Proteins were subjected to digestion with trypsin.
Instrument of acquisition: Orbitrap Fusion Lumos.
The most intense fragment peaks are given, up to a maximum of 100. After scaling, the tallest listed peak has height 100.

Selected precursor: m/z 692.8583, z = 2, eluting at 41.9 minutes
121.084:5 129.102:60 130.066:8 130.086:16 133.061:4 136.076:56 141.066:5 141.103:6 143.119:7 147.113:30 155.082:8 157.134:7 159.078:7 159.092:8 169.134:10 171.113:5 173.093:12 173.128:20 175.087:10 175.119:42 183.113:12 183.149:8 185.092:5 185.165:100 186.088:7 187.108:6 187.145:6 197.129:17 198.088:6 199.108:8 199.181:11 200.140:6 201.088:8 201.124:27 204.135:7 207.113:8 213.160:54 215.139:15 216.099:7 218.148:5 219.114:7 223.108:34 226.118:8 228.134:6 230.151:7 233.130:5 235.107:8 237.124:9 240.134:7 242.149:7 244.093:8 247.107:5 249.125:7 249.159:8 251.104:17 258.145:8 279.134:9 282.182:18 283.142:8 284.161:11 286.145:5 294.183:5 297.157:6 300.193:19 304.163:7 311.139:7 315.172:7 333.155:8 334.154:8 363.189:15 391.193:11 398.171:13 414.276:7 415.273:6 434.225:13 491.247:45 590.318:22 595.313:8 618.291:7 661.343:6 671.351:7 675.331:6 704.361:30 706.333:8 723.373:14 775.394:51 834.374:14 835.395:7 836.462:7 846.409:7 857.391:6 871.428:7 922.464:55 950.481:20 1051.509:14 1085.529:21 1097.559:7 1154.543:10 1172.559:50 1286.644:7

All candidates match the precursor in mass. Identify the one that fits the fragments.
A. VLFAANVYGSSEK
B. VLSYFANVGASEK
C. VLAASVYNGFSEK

B (VLSYFANVGASEK).

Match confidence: 99%
Peak labels: {"y1": 147.113, "y3": 363.189, "y4": 434.225, "y5": 491.247, "y6": 590.318, "y7": 704.361, "y8": 775.394, "y9": 922.464, "y10": 1085.529, "y11": 1172.559, "b2": 213.160, "b3": 300.193, "y1-H2O": 129.102, "y1-NH3": 130.086, "y2-H2O": 258.145, "y11-H2O": 1154.543, "b3-H2O": 282.182, "a2": 185.165, "int. AS-H2O": 141.066, "int. AS": 159.078, "int. LS-CO": 173.128, "int. LS-H2O": 183.113, "int. AN": 186.088, "int. GAS-H2O": 198.088, "int. LS": 201.124, "int. GAS": 216.099, "int. FA": 219.114, "int. SY-CO": 223.108, "int. VGA": 228.134, "int. SY": 251.104, "int. YF-CO": 283.142, "int. YF": 311.139, "int. FAN": 333.155, "int. SYF": 398.171, "immonium Y": 136.076}